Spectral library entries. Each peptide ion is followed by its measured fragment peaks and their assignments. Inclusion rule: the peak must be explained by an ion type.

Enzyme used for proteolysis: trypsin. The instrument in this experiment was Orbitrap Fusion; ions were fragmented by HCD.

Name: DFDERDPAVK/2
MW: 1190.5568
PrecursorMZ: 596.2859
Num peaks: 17
120.080 74 F immonium
129.102 352 y1-H2O
130.086 326 y1-NH3
147.112 699 y1
235.107 170 a2
246.180 332 y2
268.165 120 PAV internal
401.177 78 DER internal
407.724 120 y7^2
408.225 124 y7^2 M+1
414.270 999 y4
538.770 84 y9^2
587.775 65 parent-NH3^2
778.299 757 b6
946.388 205 b8
947.390 219 b8 M+1
1045.455 198 b9
Est. probability: 95%

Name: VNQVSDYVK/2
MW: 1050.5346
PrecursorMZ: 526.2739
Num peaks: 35
101.071 248 Q immonium
129.102 128 y1-H2O
130.086 107 y1-NH3
136.076 467 Y immonium
147.112 383 y1
159.113 51 VS-CO internal
169.097 235 VS-H2O internal
186.123 163 a2
187.107 60 VS internal
197.092 387 b2-NH3
200.139 64 QV-CO internal
214.118 738 b2
228.134 61 QV internal
243.108 343 NQ internal
246.181 178 y2
263.141 47 YV internal
314.182 44 a3
325.150 160 b3-NH3
342.177 436 b3
366.129 139 SDY internal
409.244 186 y3
410.713 152 y7-H2O^2
441.246 50 b4
465.197 115 VSDY internal
476.740 68 y8^2
477.242 76 y8^2 M+1
524.271 112 y4
611.302 999 y5
710.371 654 y6
820.424 208 y7-H2O
821.408 337 y7-NH3
838.428 490 y7
935.447 75 y8-NH3
952.470 271 y8
953.473 274 y8 M+1
Est. probability: 99%